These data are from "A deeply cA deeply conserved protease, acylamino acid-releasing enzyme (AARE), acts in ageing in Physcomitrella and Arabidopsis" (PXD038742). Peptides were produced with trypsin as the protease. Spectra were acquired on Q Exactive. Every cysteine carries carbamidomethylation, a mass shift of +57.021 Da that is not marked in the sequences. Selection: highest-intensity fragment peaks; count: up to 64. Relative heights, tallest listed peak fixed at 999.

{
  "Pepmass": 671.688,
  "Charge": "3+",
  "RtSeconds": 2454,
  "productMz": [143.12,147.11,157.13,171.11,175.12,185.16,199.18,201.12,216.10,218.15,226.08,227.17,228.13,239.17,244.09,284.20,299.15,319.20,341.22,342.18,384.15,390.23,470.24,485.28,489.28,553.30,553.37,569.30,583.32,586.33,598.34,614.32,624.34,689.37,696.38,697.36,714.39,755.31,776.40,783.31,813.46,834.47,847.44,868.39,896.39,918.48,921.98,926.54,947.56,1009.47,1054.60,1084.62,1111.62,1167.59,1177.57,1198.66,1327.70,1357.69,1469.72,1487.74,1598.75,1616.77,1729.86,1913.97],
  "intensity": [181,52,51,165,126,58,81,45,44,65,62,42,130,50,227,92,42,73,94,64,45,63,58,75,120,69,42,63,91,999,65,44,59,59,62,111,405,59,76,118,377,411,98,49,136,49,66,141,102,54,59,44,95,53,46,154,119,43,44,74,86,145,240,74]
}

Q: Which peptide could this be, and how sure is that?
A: VAILEECNHLPLAYATAK, 99%

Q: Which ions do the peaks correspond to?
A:
834.47  y8
1729.86  y15
143.12  a2
171.11  b2
1198.66  y11
1616.77  y14
947.56  y9
284.20  b3
1598.75  y14-H2O
1913.97  y17
1487.74  y13
319.20  y3
553.30  y5
921.98  y16^2
218.15  y2
390.23  y4
624.34  y6
147.11  y1
201.12  y2-NH3
1469.72  y13-H2O
1084.62  y10

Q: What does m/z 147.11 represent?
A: The ion y1 accounts for m/z 147.11: the last residue (K), charge 1+.

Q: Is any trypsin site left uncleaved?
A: Missed sites: 0.

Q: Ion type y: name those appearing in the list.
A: y1, y2, y3, y4, y5, y6, y8, y9, y10, y11, y13, y14, y15, y16 and y17.

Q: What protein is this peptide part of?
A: Coatomer subunit alpha (LOC112283206, A9SK16, Physcomitrium patens), residues 749 to 766.